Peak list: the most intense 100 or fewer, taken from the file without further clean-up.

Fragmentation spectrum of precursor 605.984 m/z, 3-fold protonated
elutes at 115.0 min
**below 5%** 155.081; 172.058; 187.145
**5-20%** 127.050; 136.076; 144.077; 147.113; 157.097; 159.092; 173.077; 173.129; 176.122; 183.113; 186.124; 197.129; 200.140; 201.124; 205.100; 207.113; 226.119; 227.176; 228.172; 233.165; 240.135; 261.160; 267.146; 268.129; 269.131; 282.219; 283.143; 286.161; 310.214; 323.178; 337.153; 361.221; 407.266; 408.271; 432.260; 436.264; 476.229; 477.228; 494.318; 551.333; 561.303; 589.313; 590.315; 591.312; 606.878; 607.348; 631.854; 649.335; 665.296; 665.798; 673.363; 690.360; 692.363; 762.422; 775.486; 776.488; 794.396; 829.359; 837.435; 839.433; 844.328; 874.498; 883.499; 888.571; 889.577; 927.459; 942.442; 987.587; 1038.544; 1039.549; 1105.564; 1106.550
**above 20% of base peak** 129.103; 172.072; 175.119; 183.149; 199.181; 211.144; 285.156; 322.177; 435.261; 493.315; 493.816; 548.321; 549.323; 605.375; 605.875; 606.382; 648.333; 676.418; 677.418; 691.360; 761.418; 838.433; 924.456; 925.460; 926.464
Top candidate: TMQGEGPQLLLSEAVSR (confidence 99%)
Mods: none
Elemental formula: C76H130N22O27S
Share of listed intensity explained: 12%
Backbone bonds with an ion: 8 of 16
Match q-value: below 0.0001
Protein: Large proline-rich protein BAG6 (Bag6, Q9Z1R2)
Location: 1075-1091
Species: Mus musculus
Measured neutral mass: 1814.930 Da
Assigned peaks: 175.12 y1, 361.22 y3, 432.26 y4, 561.30 y5, 648.33 y6, 761.42 y7, 874.50 y8, 987.59 y9, 829.36 b8, 942.44 b9, 205.10 a2, 176.12 y1 M+1, 649.34 y6 M+1, 762.42 y7 M+1

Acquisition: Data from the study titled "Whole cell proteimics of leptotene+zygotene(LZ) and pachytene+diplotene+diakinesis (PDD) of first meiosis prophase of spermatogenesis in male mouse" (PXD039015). Species: Mus musculus. Enzyme: trypsin. Instrument: Q Exactive Plus (fragmentation by HCD).